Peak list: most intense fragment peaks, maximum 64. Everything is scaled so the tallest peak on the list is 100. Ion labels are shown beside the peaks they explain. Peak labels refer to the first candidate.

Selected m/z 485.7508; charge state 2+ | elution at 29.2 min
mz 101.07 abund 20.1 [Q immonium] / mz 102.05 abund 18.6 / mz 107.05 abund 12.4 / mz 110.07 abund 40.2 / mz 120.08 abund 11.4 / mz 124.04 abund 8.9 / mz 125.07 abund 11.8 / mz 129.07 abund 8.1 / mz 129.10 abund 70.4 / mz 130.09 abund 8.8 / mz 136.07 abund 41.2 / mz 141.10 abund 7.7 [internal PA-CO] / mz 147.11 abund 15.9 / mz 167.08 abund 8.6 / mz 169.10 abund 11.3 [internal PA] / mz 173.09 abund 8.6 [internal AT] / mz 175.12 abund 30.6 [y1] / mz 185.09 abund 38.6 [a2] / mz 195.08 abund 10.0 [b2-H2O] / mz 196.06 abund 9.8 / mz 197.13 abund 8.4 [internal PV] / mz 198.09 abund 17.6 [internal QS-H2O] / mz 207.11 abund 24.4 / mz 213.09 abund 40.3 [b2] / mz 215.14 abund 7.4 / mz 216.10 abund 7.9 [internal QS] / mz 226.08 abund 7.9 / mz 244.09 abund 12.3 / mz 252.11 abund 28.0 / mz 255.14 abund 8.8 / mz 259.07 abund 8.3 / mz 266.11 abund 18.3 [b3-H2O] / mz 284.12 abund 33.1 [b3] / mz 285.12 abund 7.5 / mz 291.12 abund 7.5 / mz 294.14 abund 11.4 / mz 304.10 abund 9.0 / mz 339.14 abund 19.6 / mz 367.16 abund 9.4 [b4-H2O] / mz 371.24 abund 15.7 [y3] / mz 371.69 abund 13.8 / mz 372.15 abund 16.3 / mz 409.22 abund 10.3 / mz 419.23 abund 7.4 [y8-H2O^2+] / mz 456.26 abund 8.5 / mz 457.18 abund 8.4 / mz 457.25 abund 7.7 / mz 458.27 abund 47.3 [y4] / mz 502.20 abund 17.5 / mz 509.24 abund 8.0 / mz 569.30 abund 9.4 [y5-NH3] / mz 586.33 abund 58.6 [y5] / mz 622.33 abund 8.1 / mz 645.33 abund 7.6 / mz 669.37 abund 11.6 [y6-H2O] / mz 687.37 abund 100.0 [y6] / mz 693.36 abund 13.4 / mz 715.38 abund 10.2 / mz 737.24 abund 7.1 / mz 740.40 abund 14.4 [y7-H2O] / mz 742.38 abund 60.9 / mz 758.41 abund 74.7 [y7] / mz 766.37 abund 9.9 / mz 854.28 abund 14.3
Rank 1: DPATQSPVR [confident, 99%]
Modified residues: none
Elemental formula: C40H67N13O15
Monoisotopic mass: 969.4880 Da
Precursor mass error: -0.9 ppm
Explained intensity: 48%
Backbone bonds with an ion: 6 of 8
Taxon: Vibrio cholerae
Residues whose order the peaks leave open: D1-P2, P7-V8

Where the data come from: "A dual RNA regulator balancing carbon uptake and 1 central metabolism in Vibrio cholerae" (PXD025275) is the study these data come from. The sample was taken from Vibrio cholerae O1 biovar El Tor str. N16961. Protein digestion was performed with trypsin. Setup: Q Exactive Plus, HCD.